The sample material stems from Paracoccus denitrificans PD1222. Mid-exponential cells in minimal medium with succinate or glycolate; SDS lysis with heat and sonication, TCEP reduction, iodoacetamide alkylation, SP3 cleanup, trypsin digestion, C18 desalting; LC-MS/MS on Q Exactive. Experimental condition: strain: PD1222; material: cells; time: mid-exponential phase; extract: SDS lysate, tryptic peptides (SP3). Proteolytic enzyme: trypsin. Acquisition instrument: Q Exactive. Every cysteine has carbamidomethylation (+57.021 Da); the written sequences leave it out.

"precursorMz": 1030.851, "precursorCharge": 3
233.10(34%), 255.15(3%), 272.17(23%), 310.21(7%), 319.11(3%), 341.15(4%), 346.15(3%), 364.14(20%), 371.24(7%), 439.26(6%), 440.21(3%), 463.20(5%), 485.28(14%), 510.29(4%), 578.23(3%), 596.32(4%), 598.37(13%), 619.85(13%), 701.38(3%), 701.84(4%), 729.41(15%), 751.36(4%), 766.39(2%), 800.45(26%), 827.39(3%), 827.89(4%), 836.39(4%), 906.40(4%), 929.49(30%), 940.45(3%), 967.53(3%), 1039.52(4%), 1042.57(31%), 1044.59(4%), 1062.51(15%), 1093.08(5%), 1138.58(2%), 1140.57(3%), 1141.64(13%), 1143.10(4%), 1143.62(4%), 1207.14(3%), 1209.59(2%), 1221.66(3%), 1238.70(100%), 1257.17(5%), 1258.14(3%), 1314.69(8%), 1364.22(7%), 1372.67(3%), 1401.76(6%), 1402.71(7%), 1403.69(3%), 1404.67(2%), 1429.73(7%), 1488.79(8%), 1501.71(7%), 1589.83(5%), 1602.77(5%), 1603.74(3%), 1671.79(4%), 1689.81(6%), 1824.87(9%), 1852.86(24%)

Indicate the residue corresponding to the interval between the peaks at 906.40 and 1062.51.
Here the gap is 156.11, a match for arginine (R) with its residue mass of 156.10.

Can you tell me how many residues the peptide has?
A total of 27 residues.

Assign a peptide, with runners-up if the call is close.
1) TMMVDTQVRPNEVTSYPVIEAMLNVPR - 99%

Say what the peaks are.
b_2 (233.10); y_2-NH3 (255.15); y_2 (272.17); internal-PVI (310.21); internal-PNE (341.15); b_3 (364.14); y_3 (371.24); internal-PVIE (439.26); internal-PNEV (440.21); b_4 (463.20); y_4 (485.28); internal-PVIEA (510.29); b_5 (578.23); y_5 (598.37); y_11²⁺ (619.85); y_12²⁺ (701.38); y_6 (729.41); b_13²⁺ (751.36); y_7 (800.45); b_15-H2O²⁺ (836.39); b_8 (906.40); y_8 (929.49); y_9 (1042.57); b_9 (1062.51); y_19²⁺ (1093.08); y_10 (1141.64); y_11-NH3 (1221.66); y_11 (1238.70); y_22²⁺ (1257.17); y_23²⁺ (1314.69); y_24²⁺ (1364.22); y_12 (1401.76); y_25²⁺ (1429.73); y_13 (1488.79); b_13 (1501.71); y_14 (1589.83); b_14 (1602.77); b_15-H2O (1671.79); b_15 (1689.81); a_16 (1824.87); b_16 (1852.86)